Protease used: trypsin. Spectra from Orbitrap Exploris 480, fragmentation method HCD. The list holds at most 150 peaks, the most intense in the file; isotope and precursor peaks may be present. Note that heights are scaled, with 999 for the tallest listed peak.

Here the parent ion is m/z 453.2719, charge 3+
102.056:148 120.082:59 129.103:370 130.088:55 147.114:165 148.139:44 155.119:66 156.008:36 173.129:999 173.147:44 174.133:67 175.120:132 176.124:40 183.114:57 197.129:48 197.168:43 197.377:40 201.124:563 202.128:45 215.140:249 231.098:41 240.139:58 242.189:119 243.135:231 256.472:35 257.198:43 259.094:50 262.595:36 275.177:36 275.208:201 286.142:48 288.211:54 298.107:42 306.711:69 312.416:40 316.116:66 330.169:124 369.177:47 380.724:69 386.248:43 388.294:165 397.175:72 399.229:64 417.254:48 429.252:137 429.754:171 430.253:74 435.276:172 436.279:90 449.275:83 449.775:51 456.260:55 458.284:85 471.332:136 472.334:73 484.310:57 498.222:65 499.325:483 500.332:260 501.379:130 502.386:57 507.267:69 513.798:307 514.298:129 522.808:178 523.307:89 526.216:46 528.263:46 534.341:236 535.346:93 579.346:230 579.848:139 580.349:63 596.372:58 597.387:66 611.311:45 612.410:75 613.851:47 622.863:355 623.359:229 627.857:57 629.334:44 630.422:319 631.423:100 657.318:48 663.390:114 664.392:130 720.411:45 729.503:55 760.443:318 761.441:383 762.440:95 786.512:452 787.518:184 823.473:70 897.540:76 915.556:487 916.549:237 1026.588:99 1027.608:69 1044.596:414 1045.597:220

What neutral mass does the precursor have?
Result 1356.794 Da; calc: (m/z − 1.00728) × 3.

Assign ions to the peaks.
147.114 = y_1, 275.208 = y_2, 388.294 = y_3, 501.379 = y_4, 630.422 = y_5, 786.512 = y_7, 915.556 = y_8, 458.284 = y_8++, 1044.596 = y_9, 522.808 = y_9++, 579.346 = y_10++, 622.863 = y_11++, 201.124 = b_2, 129.103 = y_1-H2O, 130.088 = y_1-NH3, 257.198 = y_2-H2O, 612.410 = y_5-H2O, 306.711 = y_5-H2O++, 897.540 = y_8-H2O, 449.275 = y_8-H2O++, 1026.588 = y_9-H2O, 513.798 = y_9-H2O++, 613.851 = y_11-H2O++, 183.114 = b_2-H2O, 611.311 = b_6-H2O, 173.129 = a_2, 215.140 = LE-CO internal, 231.098 = EE-CO internal, 243.135 = LE internal, 259.094 = EE internal, 286.142 = EGV internal, 298.107 = EEG-H2O internal, 316.116 = EEG internal, 330.169 = SLE internal, 399.229 = GVEI internal, 102.056 = immonium E, 174.133 = a_2 13C, 202.128 = b_2 13C, 449.775 = y_8-H2O++ 13C, 502.386 = y_4 13C, 514.298 = y_9-H2O++ 13C, 523.307 = y_9++ 13C, 579.848 = y_10++ 13C, 580.349 = y_10++ 13C2, 631.423 = y_5 13C, 787.518 = y_7 13C, 1045.597 = y_9 13C

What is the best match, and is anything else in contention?
LSLEEGVEILKK
Estimated confidence: 99%
Other possibilities: none
Probably mixed in: KLSGLPPEVFLR (3+), giving 175.120 = y_1, 242.189 = b_2, 435.276 = y_3, 499.325 = b_5, 534.341 = y_4, 663.390 = y_5, 760.443 = y_6